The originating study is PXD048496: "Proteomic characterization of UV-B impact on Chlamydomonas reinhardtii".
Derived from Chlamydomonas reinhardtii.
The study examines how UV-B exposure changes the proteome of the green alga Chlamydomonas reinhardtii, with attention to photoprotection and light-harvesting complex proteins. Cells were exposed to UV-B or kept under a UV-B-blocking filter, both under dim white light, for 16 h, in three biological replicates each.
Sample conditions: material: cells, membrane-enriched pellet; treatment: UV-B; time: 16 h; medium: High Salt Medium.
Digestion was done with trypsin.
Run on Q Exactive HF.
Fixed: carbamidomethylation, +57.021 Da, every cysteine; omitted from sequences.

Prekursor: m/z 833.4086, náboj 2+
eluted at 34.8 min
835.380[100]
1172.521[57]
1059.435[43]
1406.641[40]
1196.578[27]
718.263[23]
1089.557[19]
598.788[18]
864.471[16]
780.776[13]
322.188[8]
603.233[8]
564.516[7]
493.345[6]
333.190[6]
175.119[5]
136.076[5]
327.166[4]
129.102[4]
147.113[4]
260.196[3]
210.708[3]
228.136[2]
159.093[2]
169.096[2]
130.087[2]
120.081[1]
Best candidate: (fo)-DRSTDDVAGNLYAIK
Certainty: 30%
Measured neutral mass: 1664.803 Da
Fragment matches:
835.380[100] [?]
1172.521[57] [b11]
1059.435[43] [b10]
1406.641[40] [?]
1196.578[27] [?]
718.263[23] [b6]
1089.557[19] [?]
598.788[18] [?]
864.471[16] [?]
780.776[13] [?]
322.188[8] [?]
603.233[8] [b5]
564.516[7] [?]
493.345[6] [?]
333.190[6] [?]
175.119[5] [?]
136.076[5] [immonium Y]
327.166[4] [?]
129.102[4] [y1-H2O]
147.113[4] [y1]
260.196[3] [y2]
210.708[3] [?]
228.136[2] [internal-NL]
159.093[2] [?]
169.096[2] [?]
130.087[2] [y1-NH3]
120.081[1] [?]